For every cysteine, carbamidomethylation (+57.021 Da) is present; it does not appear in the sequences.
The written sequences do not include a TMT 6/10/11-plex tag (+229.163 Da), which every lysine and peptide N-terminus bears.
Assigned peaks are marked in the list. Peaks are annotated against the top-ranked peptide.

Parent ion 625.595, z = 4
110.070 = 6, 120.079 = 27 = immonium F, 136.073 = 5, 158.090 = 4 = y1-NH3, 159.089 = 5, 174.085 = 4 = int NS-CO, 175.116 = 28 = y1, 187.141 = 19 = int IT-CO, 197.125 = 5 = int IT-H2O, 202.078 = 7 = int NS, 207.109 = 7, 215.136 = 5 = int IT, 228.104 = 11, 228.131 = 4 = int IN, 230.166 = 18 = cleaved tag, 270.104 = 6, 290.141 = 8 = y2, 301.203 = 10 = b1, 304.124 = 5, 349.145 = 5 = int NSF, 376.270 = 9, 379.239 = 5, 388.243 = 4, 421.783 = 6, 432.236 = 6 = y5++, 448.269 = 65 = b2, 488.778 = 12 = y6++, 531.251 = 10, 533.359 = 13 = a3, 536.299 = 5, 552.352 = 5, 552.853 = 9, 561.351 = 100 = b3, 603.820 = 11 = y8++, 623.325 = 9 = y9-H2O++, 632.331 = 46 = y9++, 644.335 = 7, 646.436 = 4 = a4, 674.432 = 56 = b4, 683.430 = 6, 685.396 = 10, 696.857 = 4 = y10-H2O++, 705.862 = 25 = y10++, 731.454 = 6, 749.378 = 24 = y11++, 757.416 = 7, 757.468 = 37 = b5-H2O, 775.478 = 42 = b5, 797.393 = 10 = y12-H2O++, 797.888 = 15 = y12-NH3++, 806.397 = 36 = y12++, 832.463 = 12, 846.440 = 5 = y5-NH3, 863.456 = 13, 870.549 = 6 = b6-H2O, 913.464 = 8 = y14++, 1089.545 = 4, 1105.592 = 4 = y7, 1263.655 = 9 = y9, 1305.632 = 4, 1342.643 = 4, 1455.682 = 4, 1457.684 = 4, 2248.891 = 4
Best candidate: AFIITINSFGTELSKEDR
Certainty: confident
Alternative assignments: nothing close
Modifications: only the fixed ones | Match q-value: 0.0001 | From protein: V-type proton ATPase subunit d 1 (Atp6v0d1, P51863) | Protein positions: 220-237 | Neutral mass: 2498.351 Da

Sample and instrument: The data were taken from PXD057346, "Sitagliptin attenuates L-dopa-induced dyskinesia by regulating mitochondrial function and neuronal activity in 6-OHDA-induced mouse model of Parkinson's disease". The analysed material came from Mus musculus. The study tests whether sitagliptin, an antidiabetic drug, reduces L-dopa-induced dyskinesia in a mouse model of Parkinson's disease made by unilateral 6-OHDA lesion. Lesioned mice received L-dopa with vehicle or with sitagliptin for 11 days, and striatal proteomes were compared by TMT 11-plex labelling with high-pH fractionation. Recorded for this sample: run type: fraction series; material: striatum; mixed conditions: vehicle + L-dopa and sitagliptin + L-dopa; fraction: fraction 01. Enzyme used for proteolysis: trypsin. For these measurements the instrument was Orbitrap Exploris 240 and fragmentation was done by HCD.